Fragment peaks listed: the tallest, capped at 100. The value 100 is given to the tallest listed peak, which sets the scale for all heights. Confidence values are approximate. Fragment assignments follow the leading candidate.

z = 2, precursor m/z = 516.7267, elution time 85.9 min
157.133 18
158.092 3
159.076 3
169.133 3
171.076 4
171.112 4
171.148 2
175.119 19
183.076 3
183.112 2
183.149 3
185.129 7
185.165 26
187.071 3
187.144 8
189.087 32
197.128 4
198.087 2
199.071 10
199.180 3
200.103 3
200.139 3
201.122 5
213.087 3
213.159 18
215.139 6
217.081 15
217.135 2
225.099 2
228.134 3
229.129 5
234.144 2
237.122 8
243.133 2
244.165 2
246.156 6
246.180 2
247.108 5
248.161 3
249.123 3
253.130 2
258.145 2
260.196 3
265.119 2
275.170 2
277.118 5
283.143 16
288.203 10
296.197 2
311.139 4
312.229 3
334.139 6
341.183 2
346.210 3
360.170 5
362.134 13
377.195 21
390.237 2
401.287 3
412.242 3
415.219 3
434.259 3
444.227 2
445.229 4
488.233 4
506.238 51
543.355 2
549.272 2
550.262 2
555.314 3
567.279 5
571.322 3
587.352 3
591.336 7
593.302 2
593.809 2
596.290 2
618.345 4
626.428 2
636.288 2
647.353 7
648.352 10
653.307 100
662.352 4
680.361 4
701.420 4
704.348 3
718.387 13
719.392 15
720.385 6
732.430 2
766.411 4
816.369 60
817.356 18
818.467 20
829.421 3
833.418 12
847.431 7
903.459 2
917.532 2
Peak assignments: y1 +R at 175.119, y2 +A at 246.156, y3 +M at 377.195, y4 +E at 506.238, y5 +F at 653.307, y6 +Y at 816.369, b2 +DT at 217.081, y1-17 at 158.092, y2-17 at 229.129, y3-17 at 360.170, y4-18 at 488.233, b2-18 at 199.071, b3-18 at 362.134, a2 at 189.087, int TY-28 at 237.122, int TY-18 at 247.108, int FE-28 at 249.123, int TY at 265.119, int FE at 277.118, int YF-28 at 283.143, int YF at 311.139
Peptide matches:
1. DTYFEMAR	secure, 99%
Theoretical neutral mass: 1031.4382 Da
Precursor error: +0.6 ppm
Matched intensity: 50%
Cleavages seen: 6 of 7
Species: Aquifex aeolicus
Observed mass: 1031.439 Da

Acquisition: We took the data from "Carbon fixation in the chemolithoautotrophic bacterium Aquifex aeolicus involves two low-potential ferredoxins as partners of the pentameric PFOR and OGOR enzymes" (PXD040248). The sample material stems from Aquifex aeolicus. Recorded for this sample: strain: VF5; material: cells; medium: SME mineral medium with thiosulfate under H2/CO2; time: late exponential phase; extract: total protein extract (5% SDS), S-Trap digestion. Proteins were cut into peptides with trypsin. Note that the data were acquired on Q Exactive with HCD fragmentation.